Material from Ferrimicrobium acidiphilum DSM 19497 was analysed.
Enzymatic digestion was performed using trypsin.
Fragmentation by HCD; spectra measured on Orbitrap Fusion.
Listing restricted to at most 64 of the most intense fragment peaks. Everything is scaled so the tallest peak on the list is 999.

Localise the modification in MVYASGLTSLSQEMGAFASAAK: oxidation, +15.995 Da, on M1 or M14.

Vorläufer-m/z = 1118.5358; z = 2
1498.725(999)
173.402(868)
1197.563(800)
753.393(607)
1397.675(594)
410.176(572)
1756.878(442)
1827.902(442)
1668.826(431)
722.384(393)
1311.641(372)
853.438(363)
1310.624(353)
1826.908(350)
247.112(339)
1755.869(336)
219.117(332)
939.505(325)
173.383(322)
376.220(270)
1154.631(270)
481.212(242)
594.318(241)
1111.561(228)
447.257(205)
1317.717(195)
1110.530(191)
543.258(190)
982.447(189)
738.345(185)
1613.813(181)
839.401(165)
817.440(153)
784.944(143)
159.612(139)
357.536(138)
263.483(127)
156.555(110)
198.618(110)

There is a fit between y12 at 1197.563, y14 at 1397.675 and y15 at 1498.725 and M1, and none between y12 at 1197.563, y14 at 1397.675 and y15 at 1498.725 and M14. The residue carrying it is M1: M[+15.9949]VYASGLTSLSQEMGAFASAAK.

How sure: 99%
Ion assignments:
219.117 a2
247.112 b2
376.220 y4
410.176 b3
447.257 y5
481.212 b4
594.318 y6
722.384 y8
738.345 b7
839.401 b8
853.438 y9
1110.530 y11
1197.563 y12
1310.624 y13
1397.675 y14
1498.725 y15
1668.826 y17
1755.869 y18
1756.878 y18 iso1
1826.908 y19
1827.902 y19 iso1